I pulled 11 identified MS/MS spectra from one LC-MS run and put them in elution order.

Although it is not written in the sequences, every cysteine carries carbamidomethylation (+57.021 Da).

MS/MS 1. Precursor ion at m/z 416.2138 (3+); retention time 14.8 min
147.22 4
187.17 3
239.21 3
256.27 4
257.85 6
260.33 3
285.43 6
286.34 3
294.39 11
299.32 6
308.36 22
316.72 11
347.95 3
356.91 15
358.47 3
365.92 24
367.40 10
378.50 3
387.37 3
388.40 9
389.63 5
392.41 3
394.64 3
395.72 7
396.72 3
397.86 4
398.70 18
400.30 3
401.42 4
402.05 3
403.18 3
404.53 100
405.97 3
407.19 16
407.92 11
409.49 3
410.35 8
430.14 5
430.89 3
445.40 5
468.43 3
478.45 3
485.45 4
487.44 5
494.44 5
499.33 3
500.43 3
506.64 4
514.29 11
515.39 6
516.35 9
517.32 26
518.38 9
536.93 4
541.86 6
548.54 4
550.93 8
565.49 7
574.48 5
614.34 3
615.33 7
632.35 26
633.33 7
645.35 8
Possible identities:
#1 VREETDEQLK, probability 99%
Ions assigned: 147.22 is y1, 388.40 is y3, 517.32 is y4, 632.35 is y5, 316.72 is y5++, 367.40 is y6++, 256.27 is b2, 514.29 is b4, 308.36 is b5++, 365.92 is b6++, 550.93 is b9++, 499.33 is y4-H2O, 239.21 is b2-NH3, 356.91 is b6-H2O++, 410.35 is prec-H2O+++, 518.38 is y4 13C, 633.33 is y5 13C

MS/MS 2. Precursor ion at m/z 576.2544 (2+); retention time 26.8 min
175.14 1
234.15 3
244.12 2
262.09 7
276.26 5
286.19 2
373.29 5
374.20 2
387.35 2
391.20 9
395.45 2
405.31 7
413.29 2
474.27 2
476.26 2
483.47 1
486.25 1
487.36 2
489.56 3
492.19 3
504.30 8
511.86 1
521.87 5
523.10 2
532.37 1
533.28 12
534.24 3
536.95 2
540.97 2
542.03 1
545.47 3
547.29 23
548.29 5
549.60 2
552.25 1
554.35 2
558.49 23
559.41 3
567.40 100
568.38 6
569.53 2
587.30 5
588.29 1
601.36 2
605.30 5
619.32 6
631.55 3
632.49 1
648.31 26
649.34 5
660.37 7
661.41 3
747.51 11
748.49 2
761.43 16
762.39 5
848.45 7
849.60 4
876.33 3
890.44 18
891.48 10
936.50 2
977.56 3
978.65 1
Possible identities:
#1 CTELDQETR, probability 99%
Ions assigned: 175.14 is y1, 276.26 is y2, 405.31 is y3, 533.28 is y4, 648.31 is y5, 761.43 is y6, 890.44 is y7, 262.09 is b2, 391.20 is b3, 504.30 is b4, 619.32 is b5, 747.51 is b6, 876.33 is b7, 977.56 is b8, 373.29 is b3-H2O, 234.15 is a2, 848.45 is a7, 567.40 is prec-H2O++, 534.24 is y4 13C, 649.34 is y5 13C, 748.49 is b6 13C, 762.39 is y6 13C, 891.48 is y7 13C, 978.65 is b8 13C

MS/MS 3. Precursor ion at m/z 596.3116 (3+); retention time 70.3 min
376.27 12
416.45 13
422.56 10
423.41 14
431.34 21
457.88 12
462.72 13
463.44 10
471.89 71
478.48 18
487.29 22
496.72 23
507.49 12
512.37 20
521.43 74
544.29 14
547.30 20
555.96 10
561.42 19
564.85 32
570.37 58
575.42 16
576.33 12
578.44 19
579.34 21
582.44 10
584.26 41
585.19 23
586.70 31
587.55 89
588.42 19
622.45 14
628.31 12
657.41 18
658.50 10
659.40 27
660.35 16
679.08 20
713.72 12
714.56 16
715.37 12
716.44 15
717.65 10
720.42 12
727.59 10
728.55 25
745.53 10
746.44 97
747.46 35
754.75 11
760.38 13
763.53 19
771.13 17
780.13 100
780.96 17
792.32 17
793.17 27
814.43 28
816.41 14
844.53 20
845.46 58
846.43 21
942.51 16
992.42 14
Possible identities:
#1 VEGKDGEVQVSDLVQGK, probability 99%
Ions assigned: 431.34 is y4, 544.29 is y5, 659.40 is y6, 746.44 is y7, 845.46 is y8, 423.41 is y8++, 487.29 is y9++, 780.13 is y15++, 844.53 is y16++, 814.43 is b8, 942.51 is b9, 471.89 is b9++, 521.43 is b10++, 564.85 is b11++, 622.45 is b12++, 728.55 is b14++, 747.46 is y7 13C, 846.43 is y8 13C

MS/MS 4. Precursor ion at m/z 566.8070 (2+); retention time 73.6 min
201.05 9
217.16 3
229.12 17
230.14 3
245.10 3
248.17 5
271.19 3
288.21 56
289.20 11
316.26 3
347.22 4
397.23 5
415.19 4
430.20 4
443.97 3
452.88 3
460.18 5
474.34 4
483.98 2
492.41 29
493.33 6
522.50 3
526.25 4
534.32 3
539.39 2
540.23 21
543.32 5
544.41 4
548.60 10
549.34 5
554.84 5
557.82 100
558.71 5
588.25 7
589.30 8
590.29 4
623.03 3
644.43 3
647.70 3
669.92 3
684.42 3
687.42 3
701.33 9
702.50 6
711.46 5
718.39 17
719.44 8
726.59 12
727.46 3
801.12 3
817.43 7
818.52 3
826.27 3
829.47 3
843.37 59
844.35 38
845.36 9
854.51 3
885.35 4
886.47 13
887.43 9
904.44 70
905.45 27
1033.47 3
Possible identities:
#1 VESVEELVTK, probability 99%
Ions assigned: 248.17 is y2, 347.22 is y3, 460.18 is y4, 589.30 is y5, 718.39 is y6, 817.43 is y7, 904.44 is y8, 1033.47 is y9, 229.12 is b2, 316.26 is b3, 415.19 is b4, 885.35 is b8, 701.33 is y6-NH3, 886.47 is y8-H2O, 397.23 is b4-H2O, 526.25 is b5-H2O, 201.05 is a2, 288.21 is a3, 557.82 is prec-H2O++, 719.44 is y6 13C, 818.52 is y7 13C, 905.45 is y8 13C

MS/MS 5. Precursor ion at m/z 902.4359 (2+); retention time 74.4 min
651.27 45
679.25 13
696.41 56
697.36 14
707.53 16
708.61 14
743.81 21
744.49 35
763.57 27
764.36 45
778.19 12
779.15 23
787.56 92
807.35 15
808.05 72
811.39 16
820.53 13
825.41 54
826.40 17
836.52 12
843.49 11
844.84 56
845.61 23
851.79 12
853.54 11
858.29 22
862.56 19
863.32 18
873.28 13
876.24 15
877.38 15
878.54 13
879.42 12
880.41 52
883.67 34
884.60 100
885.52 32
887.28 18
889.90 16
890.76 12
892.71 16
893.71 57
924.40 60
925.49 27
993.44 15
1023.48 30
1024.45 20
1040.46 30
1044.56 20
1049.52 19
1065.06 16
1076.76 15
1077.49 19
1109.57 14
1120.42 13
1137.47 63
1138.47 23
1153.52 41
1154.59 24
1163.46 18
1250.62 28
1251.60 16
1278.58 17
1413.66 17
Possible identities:
#1 FLQHDAVNDLPYEDK, probability 90%
Ions assigned: 651.27 is y5, 764.36 is y6, 879.42 is y7, 993.44 is y8, 1163.46 is y10, 1278.58 is y11, 811.39 is b7, 1040.46 is b9, 1153.52 is b10, 1250.62 is b11, 1413.66 is b12, 1023.48 is b9-NH3, 893.71 is prec-H2O++, 1024.45 is b9-NH3 13C, 1154.59 is b10 13C, 1251.60 is b11 13C

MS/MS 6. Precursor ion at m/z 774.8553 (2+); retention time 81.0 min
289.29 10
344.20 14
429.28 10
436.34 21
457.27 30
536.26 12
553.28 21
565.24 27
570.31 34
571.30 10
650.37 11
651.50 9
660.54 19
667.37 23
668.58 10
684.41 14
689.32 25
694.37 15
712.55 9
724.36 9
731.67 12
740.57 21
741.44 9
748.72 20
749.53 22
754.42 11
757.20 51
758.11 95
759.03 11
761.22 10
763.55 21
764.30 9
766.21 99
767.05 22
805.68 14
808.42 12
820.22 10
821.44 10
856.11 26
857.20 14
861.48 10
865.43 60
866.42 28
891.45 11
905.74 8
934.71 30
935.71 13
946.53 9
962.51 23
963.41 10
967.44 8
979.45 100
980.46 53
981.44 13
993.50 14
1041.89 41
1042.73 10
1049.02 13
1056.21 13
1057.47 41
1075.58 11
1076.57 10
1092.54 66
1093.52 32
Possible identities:
#1 DNNLLNGNEEFNR, probability 99%
Ions assigned: 289.29 is y2, 436.34 is y3, 565.24 is y4, 694.37 is y5, 808.42 is y6, 865.43 is y7, 979.45 is y8, 1092.54 is y9, 660.54 is y11++, 344.20 is b3, 457.27 is b4, 570.31 is b5, 684.41 is b6, 553.28 is b5-NH3, 667.37 is b6-NH3, 724.36 is b7-NH3, 967.44 is b9-NH3, 429.28 is a4, 766.21 is prec-H2O++, 571.30 is b5 13C, 866.42 is y7 13C, 980.46 is y8 13C, 1093.52 is y9 13C

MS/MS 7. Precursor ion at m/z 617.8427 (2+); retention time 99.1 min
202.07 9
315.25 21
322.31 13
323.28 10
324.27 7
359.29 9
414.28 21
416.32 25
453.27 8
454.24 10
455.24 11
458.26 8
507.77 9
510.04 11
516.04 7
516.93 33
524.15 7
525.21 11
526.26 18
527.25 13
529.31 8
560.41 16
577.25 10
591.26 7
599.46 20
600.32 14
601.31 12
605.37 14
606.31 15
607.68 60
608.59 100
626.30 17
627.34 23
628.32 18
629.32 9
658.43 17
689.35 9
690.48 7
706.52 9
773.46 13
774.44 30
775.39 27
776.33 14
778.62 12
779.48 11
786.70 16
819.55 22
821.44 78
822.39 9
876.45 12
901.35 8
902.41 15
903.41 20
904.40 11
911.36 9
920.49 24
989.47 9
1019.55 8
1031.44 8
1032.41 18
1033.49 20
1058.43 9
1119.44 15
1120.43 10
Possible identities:
#1 SNLVYELGIAR, probability 99%
Ions assigned: 359.29 is y3, 416.32 is y4, 529.31 is y5, 658.43 is y6, 821.44 is y7, 920.49 is y8, 1033.49 is y9, 202.07 is b2, 315.25 is b3, 414.28 is b4, 577.25 is b5, 706.52 is b6, 819.55 is b7, 876.45 is b8, 989.47 is b9, 689.35 is b6-NH3, 608.59 is prec-H2O++, 822.39 is y7 13C

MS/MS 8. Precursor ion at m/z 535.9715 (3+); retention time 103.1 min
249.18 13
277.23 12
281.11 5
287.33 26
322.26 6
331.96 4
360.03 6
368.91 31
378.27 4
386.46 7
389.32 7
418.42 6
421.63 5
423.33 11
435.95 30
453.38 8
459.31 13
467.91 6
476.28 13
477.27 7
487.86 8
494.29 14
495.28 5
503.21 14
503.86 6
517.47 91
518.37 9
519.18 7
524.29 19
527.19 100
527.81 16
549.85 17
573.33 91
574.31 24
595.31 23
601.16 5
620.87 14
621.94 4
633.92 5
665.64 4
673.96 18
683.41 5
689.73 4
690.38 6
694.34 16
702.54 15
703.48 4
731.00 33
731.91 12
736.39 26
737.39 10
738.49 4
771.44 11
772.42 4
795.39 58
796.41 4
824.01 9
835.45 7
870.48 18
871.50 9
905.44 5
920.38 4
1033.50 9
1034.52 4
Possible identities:
#1 VKFPDIAVYPSLTR, probability 99%
Ions assigned: 389.32 is y3, 476.28 is y4, 573.33 is y5, 287.33 is y5++, 736.39 is y6, 368.91 is y6++, 835.45 is y7, 418.42 is y7++, 503.21 is y13+++, 771.44 is b7, 386.46 is b7++, 870.48 is b8, 435.95 is b8++, 1033.50 is b9, 517.47 is b9++, 459.31 is y4-NH3, 683.41 is b6-NH3, 574.31 is y5 13C, 737.39 is y6 13C, 772.42 is b7 13C, 871.50 is b8 13C, 1034.52 is b9 13C

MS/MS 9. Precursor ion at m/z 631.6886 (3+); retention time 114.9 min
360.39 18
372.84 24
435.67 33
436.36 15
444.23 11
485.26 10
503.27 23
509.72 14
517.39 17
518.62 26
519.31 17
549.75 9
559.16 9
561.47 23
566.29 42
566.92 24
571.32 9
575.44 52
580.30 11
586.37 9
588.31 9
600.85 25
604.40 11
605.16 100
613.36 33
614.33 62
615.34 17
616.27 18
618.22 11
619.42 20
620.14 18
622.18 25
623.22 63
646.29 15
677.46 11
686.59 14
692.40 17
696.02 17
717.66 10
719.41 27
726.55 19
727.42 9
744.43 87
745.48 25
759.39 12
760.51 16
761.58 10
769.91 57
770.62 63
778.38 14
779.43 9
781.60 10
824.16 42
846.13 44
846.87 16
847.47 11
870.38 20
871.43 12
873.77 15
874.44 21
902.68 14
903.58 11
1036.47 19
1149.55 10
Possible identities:
#1 FVFQAVKDTILQENLK, probability 99%
Ions assigned: 503.27 is y4, 744.43 is y6, 372.84 is y6++, 686.59 is y12++, 824.16 is y14++, 692.40 is b6, 1036.47 is b9, 1149.55 is b10, 575.44 is b10++, 696.02 is b12++, 760.51 is b13++, 485.26 is y4-H2O, 566.29 is b10-H2O++, 873.77 is y15++ or b15++, 745.48 is y6 13C

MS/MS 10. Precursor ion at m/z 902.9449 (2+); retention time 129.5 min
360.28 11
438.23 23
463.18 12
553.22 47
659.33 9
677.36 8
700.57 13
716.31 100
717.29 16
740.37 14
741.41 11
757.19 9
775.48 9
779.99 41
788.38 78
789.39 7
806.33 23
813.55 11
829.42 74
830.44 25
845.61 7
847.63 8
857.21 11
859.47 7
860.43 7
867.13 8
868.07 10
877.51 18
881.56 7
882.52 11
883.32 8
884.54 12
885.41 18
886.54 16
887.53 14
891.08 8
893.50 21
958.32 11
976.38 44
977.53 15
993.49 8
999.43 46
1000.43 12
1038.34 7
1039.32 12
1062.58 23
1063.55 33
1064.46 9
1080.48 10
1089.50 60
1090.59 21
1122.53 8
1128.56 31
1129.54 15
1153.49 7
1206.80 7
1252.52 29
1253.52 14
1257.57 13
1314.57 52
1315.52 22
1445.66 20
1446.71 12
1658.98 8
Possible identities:
#1 VFLMGEEVALYDGAYK, probability 99%
Ions assigned: 438.23 is y4, 553.22 is y5, 716.31 is y6, 829.42 is y7, 999.43 is y9, 1128.56 is y10, 1257.57 is y11, 1314.57 is y12, 1445.66 is y13, 779.99 is y14++, 360.28 is b3, 677.36 is b6, 806.33 is b7, 976.38 is b9, 1089.50 is b10, 1252.52 is b11, 659.33 is b6-H2O, 788.38 is b7-H2O, 463.18 is a4, 717.29 is y6 13C, 789.39 is b7-H2O 13C, 830.44 is y7 13C, 977.53 is b9 13C, 1000.43 is y9 13C, 1090.59 is b10 13C, 1129.54 is y10 13C, 1253.52 is b11 13C, 1315.52 is y12 13C, 1446.71 is y13 13C

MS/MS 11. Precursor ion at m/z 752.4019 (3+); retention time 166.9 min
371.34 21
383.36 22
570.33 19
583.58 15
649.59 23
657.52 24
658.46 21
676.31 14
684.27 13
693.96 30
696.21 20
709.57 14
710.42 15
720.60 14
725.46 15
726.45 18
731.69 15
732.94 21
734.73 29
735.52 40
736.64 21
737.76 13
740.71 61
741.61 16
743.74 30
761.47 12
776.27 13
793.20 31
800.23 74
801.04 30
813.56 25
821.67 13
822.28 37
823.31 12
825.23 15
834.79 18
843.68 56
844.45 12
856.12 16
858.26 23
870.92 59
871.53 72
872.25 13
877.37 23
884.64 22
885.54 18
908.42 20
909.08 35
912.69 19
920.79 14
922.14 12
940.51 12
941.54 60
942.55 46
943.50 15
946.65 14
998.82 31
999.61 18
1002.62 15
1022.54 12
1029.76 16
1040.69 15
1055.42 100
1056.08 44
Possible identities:
#1 VVALDNINTSSSIGQVSFYIK, probability 90%
Ions assigned: 570.33 is y4, 657.52 is y5, 884.64 is y7, 941.54 is y8, 383.36 is b4, 725.46 is b7, 940.51 is b9, 800.23 is b16++, 843.68 is b17++, 998.82 is b19++, 1055.42 is b20++, 942.55 is y8 13C

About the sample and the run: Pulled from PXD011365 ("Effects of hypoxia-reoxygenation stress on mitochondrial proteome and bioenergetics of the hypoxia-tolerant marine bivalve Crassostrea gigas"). The sample was sourced from Magallana gigas. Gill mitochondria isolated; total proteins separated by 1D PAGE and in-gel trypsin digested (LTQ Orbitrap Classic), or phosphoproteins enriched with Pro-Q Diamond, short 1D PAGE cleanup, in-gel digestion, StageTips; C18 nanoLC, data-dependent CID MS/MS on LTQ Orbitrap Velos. Sample details: material: gill mitochondria; extract: phosphoprotein-enriched mitochondrial proteins. Proteins were proteolysed with trypsin. Precursor fragmentation: CID. Fragment masses are of low resolution, good to about 0.5 m/z.